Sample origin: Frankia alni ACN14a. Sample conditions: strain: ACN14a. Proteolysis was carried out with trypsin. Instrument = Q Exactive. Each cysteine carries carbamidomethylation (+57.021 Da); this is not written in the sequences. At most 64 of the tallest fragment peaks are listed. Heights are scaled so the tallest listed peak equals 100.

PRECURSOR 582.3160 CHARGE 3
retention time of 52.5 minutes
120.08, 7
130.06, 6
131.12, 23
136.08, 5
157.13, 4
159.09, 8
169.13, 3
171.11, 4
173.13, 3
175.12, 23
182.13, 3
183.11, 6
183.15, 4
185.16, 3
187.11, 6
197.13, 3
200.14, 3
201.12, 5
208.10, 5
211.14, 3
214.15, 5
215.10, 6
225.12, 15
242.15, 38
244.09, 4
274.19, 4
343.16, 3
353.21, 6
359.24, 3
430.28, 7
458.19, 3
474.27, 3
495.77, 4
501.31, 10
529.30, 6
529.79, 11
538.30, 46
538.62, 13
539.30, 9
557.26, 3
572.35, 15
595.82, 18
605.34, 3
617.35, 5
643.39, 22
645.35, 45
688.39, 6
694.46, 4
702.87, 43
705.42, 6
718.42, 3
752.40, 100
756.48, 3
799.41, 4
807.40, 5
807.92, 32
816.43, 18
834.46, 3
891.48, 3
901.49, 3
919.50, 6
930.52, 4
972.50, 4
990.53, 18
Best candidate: IQVDVDQIEAGVFRR - 0.99
Precursor mass error: -0.3 ppm | Intensity explained: 66% | Bond coverage: 10 of 14
Fragment matches:
175.12 → y1 +R
705.42 → y6
353.21 → y6++
834.46 → y7 +E
474.27 → y8++ +I
538.30 → y9++ +Q
595.82 → y10++ +D
645.35 → y11++ +V
702.87 → y12++ +D
752.40 → y13++ +V
816.43 → y14++ +Q
242.15 → b2 +IQ
617.35 → y5-NH3
688.39 → y6-NH3
930.52 → y8-NH3
529.30 → y9-H2O++
529.79 → y9-NH3++
807.92 → y14-NH3++
225.12 → b2-NH3
214.15 → a2
187.11 → internal VD-CO
215.10 → internal VD
244.09 → internal DQ
343.16 → internal QVD
458.19 → internal DVDQ
120.08 → F immonium
Likely also present: VTGPHLISNALAAAALAR, charge 3, m/z 582.67; its peaks: b2 201.12, y3 359.24, y4 430.28, y5 501.31, y6 572.35, b6 605.34, y7 643.39, b7 718.42, y8 756.48, b9 919.50, b10 990.53